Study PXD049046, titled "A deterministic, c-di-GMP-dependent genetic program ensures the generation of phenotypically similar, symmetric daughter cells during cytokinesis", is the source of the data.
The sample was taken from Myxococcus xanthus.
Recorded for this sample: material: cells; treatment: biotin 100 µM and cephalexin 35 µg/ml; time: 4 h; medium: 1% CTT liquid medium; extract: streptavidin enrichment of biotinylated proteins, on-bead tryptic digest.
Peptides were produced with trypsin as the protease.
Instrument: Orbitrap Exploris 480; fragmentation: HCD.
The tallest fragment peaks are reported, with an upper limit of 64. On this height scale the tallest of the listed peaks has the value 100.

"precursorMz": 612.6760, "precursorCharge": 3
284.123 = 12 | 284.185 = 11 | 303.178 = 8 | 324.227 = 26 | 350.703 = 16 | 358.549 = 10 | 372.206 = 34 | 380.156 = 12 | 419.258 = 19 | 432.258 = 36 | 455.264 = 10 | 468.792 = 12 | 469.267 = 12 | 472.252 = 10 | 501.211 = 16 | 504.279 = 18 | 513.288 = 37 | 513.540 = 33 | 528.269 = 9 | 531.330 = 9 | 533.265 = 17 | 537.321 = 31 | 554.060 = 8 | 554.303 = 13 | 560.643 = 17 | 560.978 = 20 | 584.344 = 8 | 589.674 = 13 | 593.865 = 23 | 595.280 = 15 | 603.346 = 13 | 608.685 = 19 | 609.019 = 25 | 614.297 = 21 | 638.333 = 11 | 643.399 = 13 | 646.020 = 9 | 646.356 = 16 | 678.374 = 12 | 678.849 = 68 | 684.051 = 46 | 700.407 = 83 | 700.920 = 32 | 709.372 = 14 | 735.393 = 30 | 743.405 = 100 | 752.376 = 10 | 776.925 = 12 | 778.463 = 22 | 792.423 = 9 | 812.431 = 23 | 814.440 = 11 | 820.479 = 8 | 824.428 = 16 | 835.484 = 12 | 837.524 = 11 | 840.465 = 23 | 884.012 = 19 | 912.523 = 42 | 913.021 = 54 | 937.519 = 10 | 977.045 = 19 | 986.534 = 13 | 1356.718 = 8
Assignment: GVPLLPC(cam)DKIPITEQR (90%)
Molecular formula: C81H138N22O24S; Calculated monoisotopic mass: 1834.9975 Da; Precursor mass error: +4.7 ppm
Peak annotations:
303.178  y2
324.227  int(PLL)
372.206  y6^2
501.211  int(PC(cam)DK)
533.265  y4
560.643  y14^3
560.978  y14^3 iso1
614.297  int(PC(cam)DKI)
646.356  y5
678.849  y11^2
735.393  y12^2
743.405  y6
840.465  y14^2
1356.718  y11
Likely interfering peptide: VNPPAC(cam)LVATNPVTLDR/3 at m/z 612.99, with y4 504.279, y5 603.346, b7 752.376, y7 814.440, y9 986.534